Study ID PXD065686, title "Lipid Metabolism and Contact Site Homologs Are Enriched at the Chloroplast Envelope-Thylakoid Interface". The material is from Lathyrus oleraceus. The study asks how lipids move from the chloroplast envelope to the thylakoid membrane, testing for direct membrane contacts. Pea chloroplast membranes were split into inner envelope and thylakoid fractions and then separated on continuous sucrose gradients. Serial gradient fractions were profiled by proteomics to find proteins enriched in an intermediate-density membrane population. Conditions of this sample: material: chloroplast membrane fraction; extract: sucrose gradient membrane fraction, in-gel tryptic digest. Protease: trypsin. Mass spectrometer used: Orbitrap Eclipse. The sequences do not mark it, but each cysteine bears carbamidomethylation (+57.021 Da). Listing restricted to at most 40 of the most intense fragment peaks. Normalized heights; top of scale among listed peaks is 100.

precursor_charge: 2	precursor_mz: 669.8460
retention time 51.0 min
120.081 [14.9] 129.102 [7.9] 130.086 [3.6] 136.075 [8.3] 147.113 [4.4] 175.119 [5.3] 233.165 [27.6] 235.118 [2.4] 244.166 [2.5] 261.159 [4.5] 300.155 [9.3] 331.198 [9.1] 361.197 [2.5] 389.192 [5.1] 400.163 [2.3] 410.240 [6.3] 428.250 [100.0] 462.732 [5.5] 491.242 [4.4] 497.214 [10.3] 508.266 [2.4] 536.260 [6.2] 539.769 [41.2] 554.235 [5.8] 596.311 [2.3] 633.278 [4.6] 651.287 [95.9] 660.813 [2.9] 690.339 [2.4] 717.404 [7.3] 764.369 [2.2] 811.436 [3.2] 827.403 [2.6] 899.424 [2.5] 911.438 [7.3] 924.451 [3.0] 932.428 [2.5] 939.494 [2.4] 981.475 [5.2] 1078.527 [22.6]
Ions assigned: y1 = 147.113, y3 = 331.198, y4 = 428.250, y6 = 690.339, y7 = 827.403, y8 = 924.451, y8²⁺ = 462.732, y9 = 981.475, y9²⁺ = 491.242, y10 = 1078.527, y10²⁺ = 539.769, y11²⁺ = 596.311, b2 = 261.159, b8 = 911.438, y1-H2O = 129.102, y1-NH3 = 130.086, y4-H2O = 410.240, a2 = 233.165, int(PH) = 235.118, int(PGPH) = 389.192, int(HFD) = 400.163, int(PHFD) = 497.214, int(PGPHF) = 536.260, int(PGPHFD) = 651.287, immonium F = 120.081
Suggested sequence: FIPGPHFDPPSK
Posterior probability: 99%
Modified residues: none
Chemical formula: C65H91N15O16
Calculated mass: 1337.6768 Da
Explained intensity: 86%
Bond coverage: 9 of 11
Source protein: EF-hand domain-containing protein (KIW84_046221, A0A9D4XQE1)
Location: 57-68
Neutral mass: 1337.677 Da